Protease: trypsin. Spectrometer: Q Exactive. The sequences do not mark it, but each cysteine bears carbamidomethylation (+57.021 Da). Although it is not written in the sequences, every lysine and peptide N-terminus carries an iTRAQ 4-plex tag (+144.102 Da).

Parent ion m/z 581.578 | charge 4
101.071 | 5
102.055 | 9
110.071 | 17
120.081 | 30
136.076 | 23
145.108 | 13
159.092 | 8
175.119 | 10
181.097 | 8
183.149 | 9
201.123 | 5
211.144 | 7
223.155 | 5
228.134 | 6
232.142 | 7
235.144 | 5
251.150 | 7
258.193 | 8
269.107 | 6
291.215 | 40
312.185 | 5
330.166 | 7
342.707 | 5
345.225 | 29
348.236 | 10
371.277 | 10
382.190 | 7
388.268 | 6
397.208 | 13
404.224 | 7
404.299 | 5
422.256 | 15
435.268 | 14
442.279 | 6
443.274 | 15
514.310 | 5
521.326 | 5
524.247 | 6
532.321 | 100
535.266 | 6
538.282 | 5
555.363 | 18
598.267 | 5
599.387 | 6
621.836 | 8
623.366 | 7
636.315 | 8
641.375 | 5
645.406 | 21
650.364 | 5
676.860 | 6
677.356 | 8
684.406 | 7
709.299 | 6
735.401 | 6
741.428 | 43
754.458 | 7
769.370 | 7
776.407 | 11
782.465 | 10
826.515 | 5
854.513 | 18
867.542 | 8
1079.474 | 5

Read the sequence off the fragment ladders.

The precursor sits at m/z 581.578 with charge 4+, so the neutral mass is 2322.283 Da.

y ladder, read from the C-terminal end, beginning with water plus a proton (19.018):
y1 291.215: +272.197 = K(+144.10)
y2 348.236: +57.021 = G
y3 435.268: +87.032 = S
y4 532.321: +97.053 = P
y5 645.406: +113.085 = L/I
y6 782.465: +137.059 = H
MH+ minus the last y ion: 1540.83 = residues not identified by this step

b series | from N-terminus | start H+ (1.007):
b1 232.142: +231.135 = S with the terminal +144.10
b2 345.225: +113.083 = L/I
b3 442.279: +97.054 = P
b4 555.363: +113.084 = L/I
b5 684.406: +129.043 = E
b6 741.428: +57.022 = G
b7 854.513: +113.085 = L/I

Across the two ladders, b 854.513 to the complement of y 782.465: 687.32 = residues not identified by this step

Together the steps give SLPLEGL(687.32 Da)HLPSGK, with each open stretch written as its mass. Read L as L or I.

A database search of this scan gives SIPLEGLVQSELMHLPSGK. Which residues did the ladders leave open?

VQSELM weighs 687.326, for the gap of 687.32.
Whole peptide: calculated 2322.286 Da, measured 2322.283.

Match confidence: 0.99
Peak labels: 101.071 is immonium Q, 102.055 is immonium E, 110.071 is immonium H, 145.108 is cleaved tag, 183.149 is int. IP-28, 211.144 is int. IP, 223.155 is int. HL-28, 228.134 is int. VQ, 232.142 is b1, 251.150 is int. HL, 269.107 is int. MH, 291.215 is y1, 330.166 is int. SEL, 345.225 is b2, 348.236 is y2, 382.190 is int. LMH, 397.208 is int. PLEG, 435.268 is y3, 442.279 is b3, 514.310 is y4-18, 532.321 is y4, 555.363 is b4, 621.836 is y10(2+), 645.406 is y5, 676.860 is y11-18(2+), 677.356 is y11-17(2+), 684.406 is b5, 735.401 is y12(2+), 741.428 is b6, 782.465 is y6, 826.515 is a7, 854.513 is b7